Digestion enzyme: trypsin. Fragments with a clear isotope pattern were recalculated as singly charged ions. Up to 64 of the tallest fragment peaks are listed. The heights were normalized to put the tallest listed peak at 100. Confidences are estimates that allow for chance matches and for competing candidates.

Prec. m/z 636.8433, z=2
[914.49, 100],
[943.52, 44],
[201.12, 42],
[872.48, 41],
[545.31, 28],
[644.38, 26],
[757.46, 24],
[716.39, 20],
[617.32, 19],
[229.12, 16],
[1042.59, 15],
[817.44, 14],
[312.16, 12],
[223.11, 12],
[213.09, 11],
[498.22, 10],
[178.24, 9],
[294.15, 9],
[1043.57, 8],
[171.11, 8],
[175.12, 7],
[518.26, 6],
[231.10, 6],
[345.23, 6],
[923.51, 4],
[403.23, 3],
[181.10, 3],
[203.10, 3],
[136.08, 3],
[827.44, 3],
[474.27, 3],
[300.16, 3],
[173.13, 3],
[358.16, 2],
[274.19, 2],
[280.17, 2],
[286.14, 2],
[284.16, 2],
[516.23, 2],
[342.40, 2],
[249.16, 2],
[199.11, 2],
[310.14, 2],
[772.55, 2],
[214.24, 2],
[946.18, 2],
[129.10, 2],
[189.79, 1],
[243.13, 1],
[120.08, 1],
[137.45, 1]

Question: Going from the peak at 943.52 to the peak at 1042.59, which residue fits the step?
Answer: They sit 99.07 apart, and that matches valine (V) (residue mass 99.07).

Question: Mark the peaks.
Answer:
y1 +R	175.12
y3 +GL	345.23
y4 +E	474.27
y5 +A	545.31
y6 +V	644.38
y7 +L	757.46
y8 +D	872.48
y9 +A	943.52
y10 +V	1042.59
b2 +ET	231.10
b5 +VAD	516.23
b2-H2O	213.09
b3-H2O	312.16
b5-H2O	498.22
a2	203.10
int VA	171.11
int TV-CO	173.13
int TV	201.12
int DL	229.12
int VAD	286.14
int ADL	300.16

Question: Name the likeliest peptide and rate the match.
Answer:
1. ETVADLVAEGLR, probability 99%

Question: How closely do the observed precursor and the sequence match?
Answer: The computed m/z is 636.8433; the error is therefore -0.1 ppm.

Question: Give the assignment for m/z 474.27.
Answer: m/z 474.27, ion y4, the last 4 residues (EGLR), charge 1+.

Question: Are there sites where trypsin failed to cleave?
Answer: None.

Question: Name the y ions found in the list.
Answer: y1, y3, y4, y5, y6, y7, y8, y9 and y10.